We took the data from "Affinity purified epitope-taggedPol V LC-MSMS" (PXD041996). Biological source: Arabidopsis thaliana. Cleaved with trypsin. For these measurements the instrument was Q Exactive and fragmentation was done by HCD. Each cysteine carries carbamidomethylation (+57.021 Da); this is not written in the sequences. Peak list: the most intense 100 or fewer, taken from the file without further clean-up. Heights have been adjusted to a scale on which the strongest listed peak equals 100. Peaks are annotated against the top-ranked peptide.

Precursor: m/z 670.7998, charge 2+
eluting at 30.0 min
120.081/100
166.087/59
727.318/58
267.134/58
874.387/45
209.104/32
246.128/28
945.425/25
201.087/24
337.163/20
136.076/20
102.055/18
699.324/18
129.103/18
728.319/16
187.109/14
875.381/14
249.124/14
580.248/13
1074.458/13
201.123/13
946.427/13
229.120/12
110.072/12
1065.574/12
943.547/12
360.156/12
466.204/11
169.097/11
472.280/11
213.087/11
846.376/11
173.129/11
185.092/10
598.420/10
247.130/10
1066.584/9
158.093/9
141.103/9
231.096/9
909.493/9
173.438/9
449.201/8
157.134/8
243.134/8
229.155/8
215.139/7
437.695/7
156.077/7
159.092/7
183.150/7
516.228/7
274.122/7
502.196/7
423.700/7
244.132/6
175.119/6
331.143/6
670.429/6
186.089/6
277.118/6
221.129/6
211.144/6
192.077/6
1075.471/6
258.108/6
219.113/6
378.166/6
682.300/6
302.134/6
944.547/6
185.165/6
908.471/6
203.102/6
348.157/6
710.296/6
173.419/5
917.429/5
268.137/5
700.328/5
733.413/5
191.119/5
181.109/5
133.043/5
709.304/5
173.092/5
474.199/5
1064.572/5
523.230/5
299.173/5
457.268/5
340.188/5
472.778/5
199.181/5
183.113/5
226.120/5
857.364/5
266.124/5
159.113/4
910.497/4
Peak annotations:
- y1 +F, 166.087
- y2 +T, 267.134
- b2 +AH, 209.104
- b3 +Q, 337.163
- b4 +E, 466.204
- b5 +G, 523.230
- b6 +G, 580.248
- b7 +F, 727.318
- b8 +F, 874.387
- b8++, 437.695
- b9 +A, 945.425
- b10 +E, 1074.458
- y2-H2O, 249.124
- y3-H2O, 378.166
- y4-H2O, 449.201
- b7-H2O, 709.304
- b7-NH3, 710.296
- b8-NH3, 857.364
- a2, 181.109
- a7, 699.324
- a9, 917.429
- internal AE-CO, 173.092
- internal FA-CO, 191.119
- internal AE, 201.087
- internal ET-CO, 203.102
- internal ET-H2O, 213.087
- internal FA, 219.113
- internal ET, 231.096
- internal QE, 258.108
- internal HQ, 266.124
- internal AET, 302.134
- internal FAE, 348.157
- imm. E, 102.055
- imm. H, 110.072
- imm. F, 120.081
- y2 isotope, 268.137
- a7 isotope, 700.328
- b7 isotope, 728.319
- b9 isotope, 946.427
Peptide: AHQEGGFFAETF
Estimated confidence: firm
Other possibilities: none
Mass error: +1.3 ppm; Matched intensity: 57%; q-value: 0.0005; Specificity: one end was not made by the enzyme; Order taken from the database: A1-H2